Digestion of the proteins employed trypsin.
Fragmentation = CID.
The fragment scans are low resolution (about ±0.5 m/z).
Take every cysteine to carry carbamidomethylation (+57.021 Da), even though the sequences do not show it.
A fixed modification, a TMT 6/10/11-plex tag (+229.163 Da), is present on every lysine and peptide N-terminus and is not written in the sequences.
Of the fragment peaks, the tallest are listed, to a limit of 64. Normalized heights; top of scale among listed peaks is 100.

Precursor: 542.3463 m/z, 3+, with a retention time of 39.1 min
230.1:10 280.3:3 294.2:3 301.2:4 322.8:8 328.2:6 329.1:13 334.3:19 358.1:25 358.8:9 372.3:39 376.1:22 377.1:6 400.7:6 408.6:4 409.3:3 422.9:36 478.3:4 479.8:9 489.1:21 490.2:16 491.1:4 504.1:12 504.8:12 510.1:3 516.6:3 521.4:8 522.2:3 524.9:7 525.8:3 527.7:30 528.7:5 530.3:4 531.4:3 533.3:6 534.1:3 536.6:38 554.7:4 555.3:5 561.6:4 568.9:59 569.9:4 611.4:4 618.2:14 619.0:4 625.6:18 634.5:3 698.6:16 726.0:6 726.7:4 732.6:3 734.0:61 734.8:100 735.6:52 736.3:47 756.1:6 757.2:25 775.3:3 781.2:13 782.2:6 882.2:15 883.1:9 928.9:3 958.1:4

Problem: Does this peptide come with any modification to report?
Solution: No modification to report.

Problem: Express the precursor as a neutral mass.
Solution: Using (m/z − 1.00728) × 3, the mass is 1624.017 Da.

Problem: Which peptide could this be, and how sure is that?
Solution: KGVTYEIK, 0.99

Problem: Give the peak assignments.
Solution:
358.1 → y1-H2O
372.3 → b3++
376.1 → y1
377.1 → y1 isotope
422.9 → b4++
489.1 → y2
504.8 → b5++
536.6 → precursor-H2O+++
568.9 → b6++
618.2 → y3
619.0 → y3 isotope
625.6 → b7++
781.2 → y4
782.2 → y4 isotope